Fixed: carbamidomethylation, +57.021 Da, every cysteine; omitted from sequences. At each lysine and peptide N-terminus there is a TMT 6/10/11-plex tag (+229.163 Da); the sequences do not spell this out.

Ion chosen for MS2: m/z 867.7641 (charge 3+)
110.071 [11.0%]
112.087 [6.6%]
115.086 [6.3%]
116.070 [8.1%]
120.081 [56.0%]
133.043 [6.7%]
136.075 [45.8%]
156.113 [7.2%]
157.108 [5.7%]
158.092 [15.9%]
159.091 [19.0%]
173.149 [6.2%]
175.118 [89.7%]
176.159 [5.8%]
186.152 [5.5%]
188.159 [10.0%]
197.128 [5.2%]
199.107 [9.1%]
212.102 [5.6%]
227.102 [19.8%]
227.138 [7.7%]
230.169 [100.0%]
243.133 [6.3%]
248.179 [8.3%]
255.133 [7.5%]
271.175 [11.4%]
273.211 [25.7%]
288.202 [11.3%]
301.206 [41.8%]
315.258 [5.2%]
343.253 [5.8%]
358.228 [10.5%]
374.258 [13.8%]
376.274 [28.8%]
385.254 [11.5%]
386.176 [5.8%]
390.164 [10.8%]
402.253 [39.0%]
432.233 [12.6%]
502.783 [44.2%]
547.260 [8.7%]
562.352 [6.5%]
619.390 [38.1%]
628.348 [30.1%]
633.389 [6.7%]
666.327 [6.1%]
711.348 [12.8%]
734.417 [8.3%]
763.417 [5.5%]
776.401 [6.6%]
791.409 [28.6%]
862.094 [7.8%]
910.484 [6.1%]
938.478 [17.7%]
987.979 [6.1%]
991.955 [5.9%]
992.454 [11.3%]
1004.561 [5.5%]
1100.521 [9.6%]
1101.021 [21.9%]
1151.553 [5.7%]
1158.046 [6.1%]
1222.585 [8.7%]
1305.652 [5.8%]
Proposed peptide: ATPEYFLEACADNRDFAILR, confident
Mods: only the fixed ones
Molecular formula: C113[13C]4H178N29[15N]O35S
Theoretical neutral mass: 2600.2896 Da
Error: -7.4 ppm
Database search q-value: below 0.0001
From protein: Splicing factor Cactin (Cactin, Q9CS00)
Position in protein: 704-723
Organism: Mus musculus
Residues the ladder does not order: P3-E4, L7-E8, A9-D12, N13-R14, F16-I18
What each peak is: 230.169 = tag ion, 175.118 = y1, 120.081 = immonium F, 136.075 = immonium Y, 502.783 = y8 2+, 301.206 = b1, 402.253 = b2, 619.390 = y5, 628.348 = b4, 791.409 = b5, 273.211 = a1, 1101.021 = y18 2+ isotope, 227.102 = internal PE, 938.478 = b6, 158.092 = y1-NH3, 374.258 = a2, 711.348 = y12 2+, 271.175 = y2-NH3, 288.202 = y2, 992.454 = b15 2+ isotope, 390.164 = internal PEY, 1100.521 = y18 2+, 199.107 = internal TP, 734.417 = y6, 862.094 = p-NH3 3+, 133.043 = immonium C(cam), 112.087 = immonium R-NH3, 243.133 = internal LE, 910.484 = a6, 991.955 = b15 2+, 386.176 = internal DNR, 157.108 = y1-H2O, 763.417 = a5, 1004.561 = y8

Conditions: Species of origin: Mus musculus. The sample: material: CD4+ T cell blasts; extract: streptavidin affinity purification; mixed: p110δ-AviTag vs control pull-down, unstimulated vs TCR-stimulated. Peptides were generated by digestion with trypsin. The spectra come from Q Exactive Plus, and fragmentation was by HCD.